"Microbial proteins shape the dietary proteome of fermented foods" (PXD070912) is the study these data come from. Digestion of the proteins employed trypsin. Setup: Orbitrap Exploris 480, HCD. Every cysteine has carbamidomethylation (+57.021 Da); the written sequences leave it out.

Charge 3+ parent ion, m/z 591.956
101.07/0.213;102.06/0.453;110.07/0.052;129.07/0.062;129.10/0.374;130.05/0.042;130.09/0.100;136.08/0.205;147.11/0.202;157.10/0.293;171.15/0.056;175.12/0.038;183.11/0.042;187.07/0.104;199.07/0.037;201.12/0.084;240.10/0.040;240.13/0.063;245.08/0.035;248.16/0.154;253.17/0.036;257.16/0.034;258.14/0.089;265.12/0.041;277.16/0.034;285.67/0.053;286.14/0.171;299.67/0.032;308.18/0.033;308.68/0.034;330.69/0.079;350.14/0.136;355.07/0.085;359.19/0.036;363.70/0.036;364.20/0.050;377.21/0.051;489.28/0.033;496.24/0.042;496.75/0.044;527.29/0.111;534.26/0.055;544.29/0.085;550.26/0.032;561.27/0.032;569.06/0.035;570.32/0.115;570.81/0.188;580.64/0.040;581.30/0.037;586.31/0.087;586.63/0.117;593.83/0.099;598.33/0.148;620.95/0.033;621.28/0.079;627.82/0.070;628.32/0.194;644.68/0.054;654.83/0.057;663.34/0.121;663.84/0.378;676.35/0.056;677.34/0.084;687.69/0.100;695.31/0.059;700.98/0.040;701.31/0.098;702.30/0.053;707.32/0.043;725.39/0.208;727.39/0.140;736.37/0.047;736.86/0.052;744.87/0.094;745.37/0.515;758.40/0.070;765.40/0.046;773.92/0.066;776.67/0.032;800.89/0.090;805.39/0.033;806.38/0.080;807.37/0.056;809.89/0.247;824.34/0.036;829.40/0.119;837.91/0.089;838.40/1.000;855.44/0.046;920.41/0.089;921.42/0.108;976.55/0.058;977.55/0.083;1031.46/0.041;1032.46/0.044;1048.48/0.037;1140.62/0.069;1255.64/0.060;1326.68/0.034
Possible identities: {"VGEYADYGSQKAKETK": 0.90}
Calculated mass: 1772.8581 Da; Share of listed intensity explained: 33%; Bonds covered: 10 of 15; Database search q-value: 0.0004; Observed mass: 1772.846 Da
Ions assigned: y1 = 147.11, y2 = 248.16, y3 = 377.21, y9 = 976.55, y10^2 = 570.32, y11^2 = 627.82, y12^2 = 663.34, y13^2 = 744.87, y15^2 = 837.91, b2 = 157.10, b3 = 286.14, y1-NH3 = 130.09, y3-H2O = 359.19, y12-NH3^2 = 654.83, y14-NH3^2 = 800.89, y15-NH3^2 = 829.40, b15-H2O^2 = 805.39, a2 = 129.10, a3 = 258.14, int. GEY = 350.14, imm Q = 101.07, imm E = 102.06, imm Y = 136.08